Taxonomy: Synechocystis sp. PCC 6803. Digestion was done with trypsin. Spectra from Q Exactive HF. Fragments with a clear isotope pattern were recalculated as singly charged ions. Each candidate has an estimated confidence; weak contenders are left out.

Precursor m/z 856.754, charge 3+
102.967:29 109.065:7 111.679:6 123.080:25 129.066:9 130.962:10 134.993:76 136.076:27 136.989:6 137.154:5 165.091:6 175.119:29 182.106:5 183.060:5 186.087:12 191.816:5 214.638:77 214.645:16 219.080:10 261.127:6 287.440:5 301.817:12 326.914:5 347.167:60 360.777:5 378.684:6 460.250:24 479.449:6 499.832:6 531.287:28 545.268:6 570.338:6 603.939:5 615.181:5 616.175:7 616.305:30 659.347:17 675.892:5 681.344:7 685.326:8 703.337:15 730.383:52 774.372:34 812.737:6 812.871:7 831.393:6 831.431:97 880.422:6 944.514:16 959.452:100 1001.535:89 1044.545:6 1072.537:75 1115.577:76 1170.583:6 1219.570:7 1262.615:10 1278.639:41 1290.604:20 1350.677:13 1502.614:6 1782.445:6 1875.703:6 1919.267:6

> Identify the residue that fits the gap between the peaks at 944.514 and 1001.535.
The peaks are 57.021 apart, matching glycine (G) with residue mass 57.021.

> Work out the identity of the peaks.
b10 (959.452), y8 (831.431), y10 (1001.535), y11 (1115.577), b11 (1072.537), y3 (347.167), y7 (730.383), y12 (1278.639), b8 (774.372), b6 (616.305), y1 (175.119), y5 (531.287), Imm-Y (136.076), y4 (460.250), b13 (1290.604), y6 (659.347), y9 (944.514), b7 (703.337), internal-GQ (186.087), internal-M[Oxidation]A (219.080), a13 (1262.615), internal-AG (129.066), b7-H2O (685.326), b16²⁺ (812.871), b12 (1219.570), b9 (831.393), a11 (1044.545), b8-H2O²⁺ (378.684), b5 (545.268), internal-LM[Oxidation] (261.127)

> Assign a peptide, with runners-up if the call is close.
RGETTASAGQLM[Oxidation]AYNGLTAQALGDR
Match confidence: almost certain

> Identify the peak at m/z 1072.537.
m/z 1072.537 is due to b11, that is, the first 11 residues (RGETTASAGQL), charge 1+.

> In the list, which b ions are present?
b5, b6, b7, b8, b9, b10, b11, b12, b13 and b16.